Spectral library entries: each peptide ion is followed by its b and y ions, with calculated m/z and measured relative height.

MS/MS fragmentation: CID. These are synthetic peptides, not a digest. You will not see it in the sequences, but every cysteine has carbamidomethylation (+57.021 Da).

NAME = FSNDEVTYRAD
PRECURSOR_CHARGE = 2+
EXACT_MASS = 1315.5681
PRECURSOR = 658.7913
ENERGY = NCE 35
m/z  Rel. Int.  Annotation
205.082  4  y2
235.108  5  b2
313.151  2  y5++
349.151  3  b3
361.183  29  y3
427.206  1  y7++
464.178  24  b4
524.246  42  y4
541.741  18  y9++
556.754  38  b9++
585.257  15  y10++
592.273  50  b10++
593.220  28  b5
625.294  100  y5
692.289  16  b6
724.362  54  y6
793.336  7  b7
853.405  25  y7
956.400  9  b8
968.432  15  y8
1082.475  19  y9
1112.501  19  b9
1169.507  4  y10
1183.538  1  b10

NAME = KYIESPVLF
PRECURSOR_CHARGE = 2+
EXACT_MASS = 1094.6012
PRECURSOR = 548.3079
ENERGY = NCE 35
m/z  Rel. Int.  Annotation
166.086  21  y1
279.170  30  y2
292.166  1  b2
311.166  1  b5++
359.692  1  b6++
378.239  1  y3
405.250  8  b3
409.226  5  b7++
465.768  49  b8++
475.292  16  y4
534.292  16  b4
562.324  16  y5
621.324  15  b5
691.366  5  y6
718.377  1  b6
804.450  2  y7
817.445  73  b7
930.529  100  b8
967.513  1  y8

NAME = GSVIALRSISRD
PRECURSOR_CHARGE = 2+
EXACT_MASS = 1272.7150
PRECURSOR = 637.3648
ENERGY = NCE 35
m/z  Rel. Int.  Annotation
244.129  9  b3
290.146  3  y2
349.221  1  b7++
357.213  5  b4
367.201  2  y6++
377.178  7  y3
392.737  1  b8++
423.743  3  y7++
428.250  8  b5
449.279  2  b9++
459.262  7  y8++
490.262  8  y4
492.795  1  b10++
515.804  5  y9++
541.334  5  b6
565.338  9  y10++
570.846  100  b11++
577.294  31  y5
608.854  6  y11++
697.436  17  b7
733.395  2  y6
784.468  10  b8
846.479  2  y7
897.552  22  b9
917.516  2  y8
984.584  12  b10
1030.600  1  y9
1129.669  1  y10
1140.685  1  b11
1216.701  1  y11

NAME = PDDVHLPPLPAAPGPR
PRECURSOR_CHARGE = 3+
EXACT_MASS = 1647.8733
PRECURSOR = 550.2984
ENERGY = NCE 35
m/z  Rel. Int.  Annotation
175.119  1  y1
213.087  2  b2
213.627  2  y4++
249.145  1  y5++
272.172  1  y2
282.624  1  b5++
328.114  1  b3
329.193  1  y3
333.190  100  y7++
339.166  3  b6++
387.693  6  b7++
426.246  36  y4
427.182  10  b4
436.219  11  b8++
438.259  2  y9++
486.785  89  y10++
492.761  62  b9++
497.283  13  y5
541.287  9  b10++
543.327  3  y11++
564.241  4  b5
568.320  12  y6
576.806  7  b11++
611.856  1  y12++
612.325  22  b12++
660.851  1  b13++
661.391  2  y13++
665.373  73  y7
677.325  38  b6
718.904  2  y14++
774.378  2  b7
776.418  1  y15++
778.457  2  y8
871.431  1  b8
875.510  3  y9
972.562  2  y10
984.515  49  b9
1081.568  1  b10
1152.605  1  b11
1223.642  1  b12

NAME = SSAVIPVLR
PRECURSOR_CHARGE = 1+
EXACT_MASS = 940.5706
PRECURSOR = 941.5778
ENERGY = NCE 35
m/z  Rel. Int.  Annotation
288.203  6  y2
345.177  41  b4
387.271  3  y3
458.261  23  b5
484.324  100  y4
555.314  12  b6
597.408  33  y5
654.382  26  b7
696.477  19  y6
767.466  40  b8
767.514  40  y7
854.546  8  y8

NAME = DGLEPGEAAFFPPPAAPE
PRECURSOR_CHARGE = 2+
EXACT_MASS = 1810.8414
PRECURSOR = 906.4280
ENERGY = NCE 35
m/z  Rel. Int.  Annotation
286.140  1  b3
316.150  2  y3
387.187  1  y4
415.182  8  b4
484.240  1  y5
512.235  1  b5
569.257  1  b6
581.293  3  y6
678.346  100  y7
698.299  7  b7
769.336  9  b8
825.414  24  y8
840.373  7  b9
972.483  3  y9
987.442  25  b10
1043.520  8  y10
1114.557  6  y11
1134.510  96  b11
1231.563  2  b12
1243.599  1  y12
1300.621  1  y13
1328.616  1  b13
1397.674  17  y14
1425.668  1  b14
1496.706  6  b15
1526.716  1  y15
1567.743  29  b16

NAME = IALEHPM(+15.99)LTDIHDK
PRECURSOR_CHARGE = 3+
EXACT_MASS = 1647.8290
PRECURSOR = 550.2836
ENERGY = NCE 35
m/z  Rel. Int.  Annotation
185.128  8  b2
200.103  1  y3++
256.645  1  y4++
262.140  1  y2
282.661  1  b5++
298.213  1  b3
314.158  1  y5++
331.187  1  b6++
364.682  1  y6++
399.199  1  y3
404.705  1  b7++
421.224  1  y7++
427.255  1  b4
494.742  1  y8++
511.771  1  b9++
512.283  8  y4
543.268  9  y9++
564.314  4  b5
569.284  2  b10++
611.798  4  y10++
627.310  1  y5
661.367  1  b6
676.319  14  y11++
694.356  1  b12++
728.357  1  y6
732.861  100  y12++
751.869  2  b13++
768.380  50  y13++
808.402  1  b7
841.441  1  y7
921.486  1  b8
988.477  1  y8
1022.534  1  b9
1085.530  2  y9
1137.561  1  b10
1222.589  1  y10
1250.645  1  b11

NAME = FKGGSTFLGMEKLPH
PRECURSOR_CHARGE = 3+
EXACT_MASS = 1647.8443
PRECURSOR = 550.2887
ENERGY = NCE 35
m/z  Rel. Int.  Annotation
156.077  1  y1
167.100  1  b3++
239.126  1  b5++
247.658  1  y4++
253.130  8  y2
276.171  11  b2
312.179  1  y5++
333.192  1  b3
363.184  1  b7++
366.214  3  y3
377.699  3  y6++
390.214  1  b4
406.210  9  y7++
419.727  1  b8++
448.237  1  b9++
462.752  6  y8++
477.246  1  b5
494.309  5  y4
513.758  1  b10++
536.286  1  y9++
578.279  2  b11++
578.293  2  b6
586.810  3  y10++
623.351  7  y5
630.326  3  y11++
642.326  3  b12++
658.837  4  y12++
687.348  100  y13++
698.868  12  b13++
725.362  8  b7
747.395  17  b14++
751.395  5  y14++
754.392  4  y6
811.413  14  y7
838.446  3  b8
895.467  3  b9
924.497  3  y8
1026.508  1  b10
1071.566  1  y9
1155.550  1  b11
1172.613  1  y10
1259.645  1  y11
1283.645  1  b12
1316.667  1  y12

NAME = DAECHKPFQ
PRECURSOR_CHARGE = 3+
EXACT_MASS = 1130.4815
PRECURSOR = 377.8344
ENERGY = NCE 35
m/z  Rel. Int.  Annotation
147.076  8  y1
187.071  21  b2
260.150  1  y4++
294.145  1  y2
307.105  2  b5++
316.114  3  b3
328.679  4  y5++
371.153  4  b6++
391.198  4  y3
408.695  26  y6++
473.216  100  y7++
493.213  35  b8++
508.735  13  y8++
519.293  4  y4
613.203  1  b5
656.352  1  y5
741.298  1  b6

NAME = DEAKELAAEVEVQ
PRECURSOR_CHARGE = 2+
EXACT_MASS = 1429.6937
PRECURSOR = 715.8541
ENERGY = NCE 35
m/z  Rel. Int.  Annotation
245.077  2  b2
246.145  22  y2
316.114  1  b3
343.671  1  b6++
375.187  16  y3
379.190  1  b7++
444.209  2  b4
474.256  56  y4
479.230  1  b9++
558.301  2  y10++
573.251  5  b5
593.285  56  b11++
593.819  56  y11++
603.298  61  y5
642.820  39  b12++
658.341  4  y12++
674.336  48  y6
686.336  35  b6
745.373  27  y7
757.373  59  b7
828.410  92  b8
858.457  5  y8
957.452  100  b9
987.499  4  y9
1056.521  59  b10
1115.594  3  y10
1185.563  44  b11
1186.631  18  y11
1284.632  64  b12